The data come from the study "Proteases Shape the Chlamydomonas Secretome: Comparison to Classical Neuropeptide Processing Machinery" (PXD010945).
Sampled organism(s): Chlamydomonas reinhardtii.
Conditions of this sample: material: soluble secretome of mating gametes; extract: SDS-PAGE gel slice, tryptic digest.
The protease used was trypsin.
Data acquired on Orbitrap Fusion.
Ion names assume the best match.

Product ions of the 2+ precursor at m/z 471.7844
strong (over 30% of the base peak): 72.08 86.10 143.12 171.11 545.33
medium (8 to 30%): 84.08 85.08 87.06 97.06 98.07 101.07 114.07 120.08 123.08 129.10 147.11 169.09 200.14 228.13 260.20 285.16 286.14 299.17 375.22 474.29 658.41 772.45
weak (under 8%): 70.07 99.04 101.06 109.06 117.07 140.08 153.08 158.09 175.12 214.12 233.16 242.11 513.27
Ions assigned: 72.08 -> Imm-V | 84.08 -> Imm-K-NH3 | 86.10 -> Imm-L/I | 87.06 -> Imm-N | 129.10 -> y1-H2O | 143.12 -> a2 | 147.11 -> y1 | 171.11 -> b2 | 200.14 -> internal-NI-CO | 214.12 -> internal-VN | 228.13 -> internal-NI | 260.20 -> y2 | 285.16 -> b3 | 286.14 -> internal-AVD | 299.17 -> internal-NIA | 375.22 -> y3 | 474.29 -> y4 | 545.33 -> y5 | 658.41 -> y6 | 772.45 -> y7
Putative IDs:
1. AVNIAVDLK | 99%
Mods: none | Calculated monoisotopic mass: 941.5546 Da | Matched intensity: 75% | Backbone bonds with an ion: 7 of 8 | Protein: Serine hydroxymethyltransferase (shmt, Q8W4V3) | Taxon: Chlamydomonas reinhardtii